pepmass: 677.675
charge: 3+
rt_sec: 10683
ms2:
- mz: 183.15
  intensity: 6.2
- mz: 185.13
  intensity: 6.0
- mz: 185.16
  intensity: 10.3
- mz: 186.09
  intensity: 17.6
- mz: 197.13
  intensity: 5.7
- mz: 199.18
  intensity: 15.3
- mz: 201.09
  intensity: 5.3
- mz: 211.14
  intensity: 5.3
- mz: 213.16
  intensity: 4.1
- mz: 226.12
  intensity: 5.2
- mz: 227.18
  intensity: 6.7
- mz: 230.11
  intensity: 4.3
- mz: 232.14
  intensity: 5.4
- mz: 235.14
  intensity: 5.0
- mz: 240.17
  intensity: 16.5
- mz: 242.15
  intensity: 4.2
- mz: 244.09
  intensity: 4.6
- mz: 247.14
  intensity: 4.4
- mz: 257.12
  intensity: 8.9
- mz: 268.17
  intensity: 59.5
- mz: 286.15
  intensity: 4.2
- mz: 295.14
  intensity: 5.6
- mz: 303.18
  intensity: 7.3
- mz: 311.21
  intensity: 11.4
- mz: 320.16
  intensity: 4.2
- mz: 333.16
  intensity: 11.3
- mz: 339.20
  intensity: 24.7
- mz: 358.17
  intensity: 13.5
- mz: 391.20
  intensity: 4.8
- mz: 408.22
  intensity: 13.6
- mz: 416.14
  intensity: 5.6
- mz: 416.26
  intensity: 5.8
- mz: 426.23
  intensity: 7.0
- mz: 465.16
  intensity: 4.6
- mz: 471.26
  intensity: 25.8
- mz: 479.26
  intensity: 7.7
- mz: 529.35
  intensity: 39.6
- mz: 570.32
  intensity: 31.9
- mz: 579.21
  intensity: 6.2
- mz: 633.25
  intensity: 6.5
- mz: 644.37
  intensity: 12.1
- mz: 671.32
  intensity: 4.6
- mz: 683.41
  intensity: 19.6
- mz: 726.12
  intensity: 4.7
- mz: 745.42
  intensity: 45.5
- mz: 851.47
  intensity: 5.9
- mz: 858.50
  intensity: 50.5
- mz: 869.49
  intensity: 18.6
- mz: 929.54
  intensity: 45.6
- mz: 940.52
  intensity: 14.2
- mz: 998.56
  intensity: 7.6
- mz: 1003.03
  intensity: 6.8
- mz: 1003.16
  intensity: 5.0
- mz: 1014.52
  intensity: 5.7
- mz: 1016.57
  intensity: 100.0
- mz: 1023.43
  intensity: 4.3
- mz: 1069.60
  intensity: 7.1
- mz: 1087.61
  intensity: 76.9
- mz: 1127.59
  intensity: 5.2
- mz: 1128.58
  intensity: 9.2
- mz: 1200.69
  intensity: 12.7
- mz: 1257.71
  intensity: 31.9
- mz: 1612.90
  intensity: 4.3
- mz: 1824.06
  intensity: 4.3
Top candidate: NAAATQFGSGWAWLVLD[Dehydrated]GGK [very low, 30%]
Precursor neutral mass: 2030.003 Da
Identified fragments: 186.09: b2; 257.12: b3; 358.17: y4; 471.26: y5; 570.32: y6; 683.41: y7; 869.49: y8; 940.52: y9

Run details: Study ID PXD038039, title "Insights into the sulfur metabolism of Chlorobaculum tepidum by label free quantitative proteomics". Organism: Chlorobaculum tepidum TLS. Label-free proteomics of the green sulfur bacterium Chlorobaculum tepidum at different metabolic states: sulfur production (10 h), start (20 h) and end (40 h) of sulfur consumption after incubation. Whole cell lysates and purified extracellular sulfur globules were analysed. Sample details: material: whole cell lysate; time: 40 hours post incubation. The digestion used trypsin. Ions fragmented via HCD.